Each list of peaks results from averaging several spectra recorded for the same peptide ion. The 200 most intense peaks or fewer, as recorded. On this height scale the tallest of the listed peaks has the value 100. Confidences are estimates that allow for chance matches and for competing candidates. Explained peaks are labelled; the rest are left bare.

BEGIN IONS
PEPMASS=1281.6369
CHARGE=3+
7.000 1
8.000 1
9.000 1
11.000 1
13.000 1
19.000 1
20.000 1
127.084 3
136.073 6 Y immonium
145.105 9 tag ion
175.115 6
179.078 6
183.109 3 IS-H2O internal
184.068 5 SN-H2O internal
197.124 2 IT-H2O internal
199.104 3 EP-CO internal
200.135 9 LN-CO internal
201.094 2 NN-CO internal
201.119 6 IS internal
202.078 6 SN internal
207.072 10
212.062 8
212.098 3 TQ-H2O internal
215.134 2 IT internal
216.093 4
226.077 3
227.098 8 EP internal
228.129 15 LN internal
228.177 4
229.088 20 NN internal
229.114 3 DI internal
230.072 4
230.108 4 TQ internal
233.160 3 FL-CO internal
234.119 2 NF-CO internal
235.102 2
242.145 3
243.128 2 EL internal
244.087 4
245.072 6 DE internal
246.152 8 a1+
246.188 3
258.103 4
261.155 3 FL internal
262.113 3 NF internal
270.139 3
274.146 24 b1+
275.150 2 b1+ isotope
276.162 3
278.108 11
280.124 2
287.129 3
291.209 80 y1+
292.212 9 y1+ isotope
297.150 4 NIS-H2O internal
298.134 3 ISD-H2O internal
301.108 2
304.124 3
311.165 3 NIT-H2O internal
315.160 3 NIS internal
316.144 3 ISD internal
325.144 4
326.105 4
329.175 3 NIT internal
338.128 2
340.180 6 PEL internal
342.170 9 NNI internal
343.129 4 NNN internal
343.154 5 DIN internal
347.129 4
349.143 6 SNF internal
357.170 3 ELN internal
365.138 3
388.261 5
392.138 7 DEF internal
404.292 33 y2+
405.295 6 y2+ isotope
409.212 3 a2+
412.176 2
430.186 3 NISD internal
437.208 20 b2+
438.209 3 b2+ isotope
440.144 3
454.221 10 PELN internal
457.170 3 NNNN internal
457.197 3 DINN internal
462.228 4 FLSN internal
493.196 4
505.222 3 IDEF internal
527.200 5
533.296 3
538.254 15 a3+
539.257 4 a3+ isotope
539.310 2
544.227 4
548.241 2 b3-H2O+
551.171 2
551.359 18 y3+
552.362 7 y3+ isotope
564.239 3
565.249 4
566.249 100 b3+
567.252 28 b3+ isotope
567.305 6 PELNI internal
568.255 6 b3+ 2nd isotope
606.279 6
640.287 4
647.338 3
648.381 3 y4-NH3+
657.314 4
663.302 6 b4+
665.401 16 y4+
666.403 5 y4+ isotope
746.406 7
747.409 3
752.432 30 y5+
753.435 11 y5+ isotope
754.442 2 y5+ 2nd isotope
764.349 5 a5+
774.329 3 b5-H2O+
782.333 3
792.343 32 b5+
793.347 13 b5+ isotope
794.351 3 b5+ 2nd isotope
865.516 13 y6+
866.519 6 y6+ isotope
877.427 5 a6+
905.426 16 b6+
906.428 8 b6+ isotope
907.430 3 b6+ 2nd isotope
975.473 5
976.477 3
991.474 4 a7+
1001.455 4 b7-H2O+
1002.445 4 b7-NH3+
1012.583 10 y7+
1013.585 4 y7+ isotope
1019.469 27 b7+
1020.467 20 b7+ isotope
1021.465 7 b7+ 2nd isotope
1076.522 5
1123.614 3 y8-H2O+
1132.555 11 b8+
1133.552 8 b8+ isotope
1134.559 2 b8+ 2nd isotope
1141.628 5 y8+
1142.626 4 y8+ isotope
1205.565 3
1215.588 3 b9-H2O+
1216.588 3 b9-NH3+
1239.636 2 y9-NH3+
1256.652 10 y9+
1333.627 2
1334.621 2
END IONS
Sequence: (itraq4)-EYEPELNITQNNNNISDINNIDEFLSNFIK(itraq4)
ID confidence: 99%
Elemental formula: C163[13C]6H260N42[15N]2O58
Explained intensity: 82%
Bonds covered: 17 of 29
Residues the ladder does not order: T9-I21

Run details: Sample species: Plasmodium falciparum. Fragmentation method: HCD.